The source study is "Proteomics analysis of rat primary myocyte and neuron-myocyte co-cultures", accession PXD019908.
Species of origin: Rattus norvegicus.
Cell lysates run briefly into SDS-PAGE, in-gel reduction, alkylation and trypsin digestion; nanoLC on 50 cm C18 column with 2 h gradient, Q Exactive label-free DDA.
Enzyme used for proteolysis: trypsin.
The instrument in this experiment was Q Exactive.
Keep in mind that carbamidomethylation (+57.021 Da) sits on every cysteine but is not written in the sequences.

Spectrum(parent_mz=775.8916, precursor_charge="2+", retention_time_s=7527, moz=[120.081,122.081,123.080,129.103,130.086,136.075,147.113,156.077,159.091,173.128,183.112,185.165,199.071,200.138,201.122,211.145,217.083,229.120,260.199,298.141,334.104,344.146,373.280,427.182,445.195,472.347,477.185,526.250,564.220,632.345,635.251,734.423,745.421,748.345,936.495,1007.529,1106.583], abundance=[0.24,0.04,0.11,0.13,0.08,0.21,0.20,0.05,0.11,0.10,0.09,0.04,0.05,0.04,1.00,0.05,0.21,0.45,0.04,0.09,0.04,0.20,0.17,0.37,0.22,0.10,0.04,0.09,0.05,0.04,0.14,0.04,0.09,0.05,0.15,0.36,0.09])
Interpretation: DLDTVASDMMVLLK
How sure: 0.99
Could also be: n/a
Molecular formula: C66H115N15O23S2 | Bond coverage: 10 of 13 | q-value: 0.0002 | From protein: Retinoid-inducible serine carboxypeptidase (Scpep1, Q920A6) | Measured neutral mass: 1549.769 Da
Fragment matches:
147.113	y1
260.199	y2
373.280	y3
472.347	y4
734.423	y6
936.495	y8
1007.529	y9
1106.583	y10
229.120	b2
344.146	b3
445.195	b4
129.103	y1-H2O
130.086	y1-NH3
427.182	b4-H2O
526.250	b5-H2O
201.122	a2
199.071	int DT-H2O
217.083	int DT
477.185	int DMMV